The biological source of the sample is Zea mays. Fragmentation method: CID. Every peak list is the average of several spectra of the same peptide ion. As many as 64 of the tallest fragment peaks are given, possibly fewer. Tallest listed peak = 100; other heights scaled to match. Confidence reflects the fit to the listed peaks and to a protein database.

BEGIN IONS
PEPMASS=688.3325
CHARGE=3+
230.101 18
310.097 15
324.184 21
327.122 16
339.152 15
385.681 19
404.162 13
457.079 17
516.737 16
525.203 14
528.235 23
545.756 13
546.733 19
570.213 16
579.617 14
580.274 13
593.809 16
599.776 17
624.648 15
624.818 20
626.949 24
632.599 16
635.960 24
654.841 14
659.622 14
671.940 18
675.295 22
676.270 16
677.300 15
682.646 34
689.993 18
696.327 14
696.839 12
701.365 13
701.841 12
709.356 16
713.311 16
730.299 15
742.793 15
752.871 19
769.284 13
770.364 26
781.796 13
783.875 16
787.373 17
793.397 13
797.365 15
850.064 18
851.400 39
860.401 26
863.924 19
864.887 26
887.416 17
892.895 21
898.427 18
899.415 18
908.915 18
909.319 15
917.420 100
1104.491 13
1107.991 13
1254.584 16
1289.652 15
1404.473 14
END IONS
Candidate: PGFPELEQVEQHLSQNPN 0.90
Modifications: none
Formula: C90H135N25O31
Bond coverage: 8 of 17
Order taken from the database: P1-E5, L6-E7, V9-Q11, S14-Q15, P17-N18
Fragment assignments: b16++ = 917.420; b15-H2O++ = 851.400; precursor-NH3+++ = 682.646; b7+ = 770.364; b15++ = 860.401; b5+ = 528.235; b13++ = 752.871; b8+ = 898.427; b16-NH3++ = 908.915; b8+ M+1 = 899.415; b14-H2O++ = 787.373; b11+ = 1254.584; y3-NH3+ = 327.122; b12++ = 696.327; b12++ M+1 = 696.839